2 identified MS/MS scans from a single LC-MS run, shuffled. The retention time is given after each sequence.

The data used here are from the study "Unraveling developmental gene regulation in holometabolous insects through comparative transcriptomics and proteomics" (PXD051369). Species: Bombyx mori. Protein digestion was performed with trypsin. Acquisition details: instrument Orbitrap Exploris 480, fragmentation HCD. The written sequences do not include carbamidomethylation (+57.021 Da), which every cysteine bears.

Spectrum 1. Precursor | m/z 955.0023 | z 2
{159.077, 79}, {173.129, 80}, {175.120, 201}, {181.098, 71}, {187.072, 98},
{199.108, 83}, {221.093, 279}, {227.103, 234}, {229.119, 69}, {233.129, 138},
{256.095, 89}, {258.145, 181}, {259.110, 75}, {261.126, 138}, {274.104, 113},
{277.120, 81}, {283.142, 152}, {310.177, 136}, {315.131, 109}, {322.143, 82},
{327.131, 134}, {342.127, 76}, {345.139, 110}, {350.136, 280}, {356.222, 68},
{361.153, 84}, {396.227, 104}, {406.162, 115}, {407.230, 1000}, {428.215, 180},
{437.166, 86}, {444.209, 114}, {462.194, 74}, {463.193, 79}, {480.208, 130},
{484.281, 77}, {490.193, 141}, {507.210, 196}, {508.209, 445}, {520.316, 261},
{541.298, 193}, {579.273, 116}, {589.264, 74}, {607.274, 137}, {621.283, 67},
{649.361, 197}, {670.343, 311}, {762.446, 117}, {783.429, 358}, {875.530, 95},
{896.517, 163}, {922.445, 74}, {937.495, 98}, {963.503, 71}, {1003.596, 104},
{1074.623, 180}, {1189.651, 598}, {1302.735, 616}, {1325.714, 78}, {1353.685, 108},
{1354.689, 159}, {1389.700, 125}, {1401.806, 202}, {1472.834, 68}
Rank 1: YGESAVLN(deam)AQLIEIPYK (99%)
Assigned peaks: 407.230 -> y3+, 1302.735 -> y11+, 1189.651 -> y10+, 508.209 -> b5+, 350.136 -> b3+, 221.093 -> b2+, 520.316 -> y4+, 1401.806 -> y12+, 649.361 -> y5+, 258.145 -> internal SAV, 428.215 -> internal LN(deam)AQ, 1074.623 -> y9+, 490.193 -> b5-H2O+, 233.129 -> internal PY-CO, 261.126 -> internal PY, 607.274 -> b6+, 310.177 -> y2+, 480.208 -> a5+, 1389.700 -> b13+, 762.446 -> y6+, 274.104 -> internal GES, 345.139 -> internal GESA, 315.131 -> internal N(deam)AQ, 1003.596 -> y8+, 187.072 -> internal GE, 875.530 -> y7+, 256.095 -> internal GES-H2O, 437.166 -> b4+, 322.143 -> a3+, 159.077 -> internal SA, 484.281 -> internal QLIE, 589.264 -> b6-H2O+, 229.119 -> internal LN(deam), 1472.834 -> y13+, 356.222 -> internal LIE
Recorded at 105.2 min

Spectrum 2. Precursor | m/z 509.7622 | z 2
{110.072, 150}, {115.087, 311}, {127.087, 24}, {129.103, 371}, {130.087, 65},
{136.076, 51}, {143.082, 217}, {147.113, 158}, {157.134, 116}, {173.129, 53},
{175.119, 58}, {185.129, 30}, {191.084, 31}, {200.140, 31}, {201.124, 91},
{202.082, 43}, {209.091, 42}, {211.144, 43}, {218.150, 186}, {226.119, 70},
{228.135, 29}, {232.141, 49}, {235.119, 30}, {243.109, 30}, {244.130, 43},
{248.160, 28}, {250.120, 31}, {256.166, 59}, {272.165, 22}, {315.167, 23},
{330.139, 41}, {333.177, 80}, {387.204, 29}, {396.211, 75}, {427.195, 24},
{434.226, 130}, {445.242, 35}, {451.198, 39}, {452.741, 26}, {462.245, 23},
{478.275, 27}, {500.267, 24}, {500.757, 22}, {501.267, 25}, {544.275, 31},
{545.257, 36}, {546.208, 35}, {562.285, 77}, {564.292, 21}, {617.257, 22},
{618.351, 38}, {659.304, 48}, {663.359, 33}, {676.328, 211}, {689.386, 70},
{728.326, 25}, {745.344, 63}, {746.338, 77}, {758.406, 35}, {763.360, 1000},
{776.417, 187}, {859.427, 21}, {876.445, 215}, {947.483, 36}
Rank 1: AAISNQTN(deam)AK (99%)
Assigned peaks: 763.360 -> y7+, 129.103 -> y1-H2O+, 115.087 -> a2+, 143.082 -> b2+, 876.445 -> y8+, 676.328 -> y6+, 218.150 -> y2+, 147.113 -> y1+, 434.226 -> y4+, 157.134 -> internal AI-CO, 201.124 -> y2-NH3+, 333.177 -> y3+, 746.338 -> y7-NH3+, 562.285 -> y5+, 130.087 -> y1-NH3+, 745.344 -> y7-H2O+, 256.166 -> b3+, 659.304 -> y6-NH3+, 202.082 -> internal SN, 330.139 -> internal SNQ, 545.257 -> y5-NH3+, 947.483 -> y9+, 200.140 -> y2-H2O+, 544.275 -> y5-H2O+, 185.129 -> internal AI, 243.109 -> internal NQ, 315.167 -> y3-H2O+, 500.757 -> p-H2O++
Recorded at 21.1 min